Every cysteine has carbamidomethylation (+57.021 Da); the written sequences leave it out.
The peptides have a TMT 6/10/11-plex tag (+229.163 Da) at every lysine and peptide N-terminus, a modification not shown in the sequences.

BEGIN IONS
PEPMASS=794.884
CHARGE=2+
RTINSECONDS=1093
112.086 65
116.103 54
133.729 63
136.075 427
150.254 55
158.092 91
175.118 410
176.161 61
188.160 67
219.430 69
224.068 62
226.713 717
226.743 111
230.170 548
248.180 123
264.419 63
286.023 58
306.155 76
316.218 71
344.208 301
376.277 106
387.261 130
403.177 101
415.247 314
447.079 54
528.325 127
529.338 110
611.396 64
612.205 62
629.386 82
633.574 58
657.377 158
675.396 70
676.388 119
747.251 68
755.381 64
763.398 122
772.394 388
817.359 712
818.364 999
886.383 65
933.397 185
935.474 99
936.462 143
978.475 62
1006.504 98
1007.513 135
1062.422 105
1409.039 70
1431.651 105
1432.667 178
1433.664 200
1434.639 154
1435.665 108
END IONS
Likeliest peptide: NALEN[Deamidated]YAYNMR
Estimated probability: 0.99
Modified residues: deamidation on N5 | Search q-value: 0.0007 | Precursor neutral mass: 1587.753 Da
Assigned peaks: y6 (817.359) | cleaved tag (230.170) | immonium Y (136.075) | y1 (175.118) | b5 (772.394) | b2 (415.247) | b1 (344.208) | b4 (657.377) | a2 (387.261) | b3 (528.325) | y3-NH3 (403.177) | b6 (935.474) | b7 (1006.504) | y1-NH3 (158.092) | y2 (306.155) | a1 (316.218) | immonium R-NH3 (112.086) | b5-NH3 (755.381)

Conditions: The sample comes from Arabidopsis thaliana. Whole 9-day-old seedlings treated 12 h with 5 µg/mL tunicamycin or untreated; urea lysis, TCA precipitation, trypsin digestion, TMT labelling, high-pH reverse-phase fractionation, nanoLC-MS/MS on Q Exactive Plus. Conditions of this sample: material: whole seedlings. Peptides were generated by digestion with trypsin. Which fragmentation method? HCD.